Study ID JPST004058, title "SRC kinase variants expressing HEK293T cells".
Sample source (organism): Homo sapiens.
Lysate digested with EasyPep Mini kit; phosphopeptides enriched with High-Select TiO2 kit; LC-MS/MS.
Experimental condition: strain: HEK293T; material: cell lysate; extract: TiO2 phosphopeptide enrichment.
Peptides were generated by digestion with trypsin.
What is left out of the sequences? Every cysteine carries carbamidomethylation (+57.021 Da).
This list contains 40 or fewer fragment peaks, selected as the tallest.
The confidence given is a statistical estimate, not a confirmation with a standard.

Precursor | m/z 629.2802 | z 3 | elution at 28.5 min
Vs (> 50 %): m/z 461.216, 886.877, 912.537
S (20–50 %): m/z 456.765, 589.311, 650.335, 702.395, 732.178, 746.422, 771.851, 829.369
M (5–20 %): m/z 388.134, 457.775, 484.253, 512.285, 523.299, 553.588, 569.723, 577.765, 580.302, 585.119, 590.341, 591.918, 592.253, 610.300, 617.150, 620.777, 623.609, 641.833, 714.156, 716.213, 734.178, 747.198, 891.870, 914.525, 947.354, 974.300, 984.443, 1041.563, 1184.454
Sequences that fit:
#1 IDDY[+79.9663]EEEPILKPGCK (99%)
Modifications: phosphorylation on Y4; Mass error: -1.5 ppm; Order not fixed by the main ion series: P8-I9, P12-K15
Ions assigned: y4 461.22; y5 589.31; y6 702.40; y8 912.54; y8 2+ 456.77; y9 1041.56; y11 2+ 650.34; y12 2+ 771.85; y13 2+ 829.37; y14 2+ 886.88; b5 716.21; b7 974.30; b9 1184.45; y9-H2O 2+ 512.29; y11-NH3 2+ 641.83; prec-NH3 3+ 623.61; internal-EEE 388.13; internal-DY[+79.9663]EE 617.15